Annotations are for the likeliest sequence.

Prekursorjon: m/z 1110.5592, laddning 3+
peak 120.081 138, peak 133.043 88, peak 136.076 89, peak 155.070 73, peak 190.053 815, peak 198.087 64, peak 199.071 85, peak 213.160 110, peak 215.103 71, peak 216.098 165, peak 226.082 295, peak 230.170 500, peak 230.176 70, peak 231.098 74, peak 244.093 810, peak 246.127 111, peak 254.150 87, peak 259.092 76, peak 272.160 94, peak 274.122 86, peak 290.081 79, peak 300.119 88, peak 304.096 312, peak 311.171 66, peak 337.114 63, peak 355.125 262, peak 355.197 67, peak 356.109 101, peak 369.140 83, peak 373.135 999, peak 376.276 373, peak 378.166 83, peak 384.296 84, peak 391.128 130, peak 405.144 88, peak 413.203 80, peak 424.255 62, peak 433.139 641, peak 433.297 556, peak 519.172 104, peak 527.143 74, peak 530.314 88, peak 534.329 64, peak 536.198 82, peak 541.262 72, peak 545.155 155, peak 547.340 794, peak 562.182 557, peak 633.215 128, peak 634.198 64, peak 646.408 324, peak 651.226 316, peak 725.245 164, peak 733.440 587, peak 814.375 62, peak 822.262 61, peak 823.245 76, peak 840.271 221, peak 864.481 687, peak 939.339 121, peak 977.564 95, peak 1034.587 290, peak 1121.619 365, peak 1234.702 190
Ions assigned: {"y1 +K(tmt)": 376.276, "y2 +G": 433.297, "y3 +N": 547.340, "y4 +V": 646.408, "y5 +S": 733.440, "y6 +M": 864.481, "y7 +I": 977.564, "y8 +G": 1034.587, "y9 +S": 1121.619, "y10 +L": 1234.702, "b1 +(ac)-M(ox)": 190.053, "b2 +N": 304.096, "b3 +E": 433.139, "b4 +E": 562.182, "b5 +Y": 725.245, "b6 +D": 840.271, "b7 +V": 939.339, "y3-NH3": 530.314, "b3-CH4SO": 369.140, "b4-NH3": 545.155, "b6-H2O": 822.262, "b6-NH3": 823.245, "a3": 405.144, "int(GTG-H2O)": 198.087, "int(VI)": 213.160, "int(DV)": 215.103, "int(GTG)": 216.098, "int(NE-H2O)": 226.082, "int(TE)": 231.098, "int(NE)": 244.093, "int(C(cam)I-CO)": 246.127, "int(LGT-H2O)": 254.150, "int(EE)": 259.092, "int(LGT)": 272.160, "int(C(cam)I)": 274.122, "int(EC(cam))": 290.081, "int(NEE-H2O)": 355.125, "int(NEE)": 373.135, "int(YDV)": 378.166, "int(TEC(cam))": 391.128, "int(NEEY)": 536.198, "immonium C(cam)": 133.043, "immonium Y": 136.076, "whole tag": 230.170}
Best hit: (ac)-M(ox)NEEYDVIVLGTGLTEC(cam)ILSGIMSVNGK(tmt) 0.99
Modifications: acetylation on the N-terminus, oxidation on M1, carbamidomethylation on C17 and a TMT 6/10/11-plex tag on K28 | Theoretical neutral mass: 3328.6444 Da | Matched intensity: 87% | Protein: Rab GDP dissociation inhibitor beta (GDI2, P50395) | Species: Homo sapiens | Measured neutral mass: 3328.656 Da

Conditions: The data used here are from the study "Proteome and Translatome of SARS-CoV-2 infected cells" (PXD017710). The specimen is from Homo sapiens. Experimental condition: run type: fraction series; material: cells; fraction: 6. Peptides were generated by digestion with trypsin. Run on Q Exactive HF, fragmented with HCD.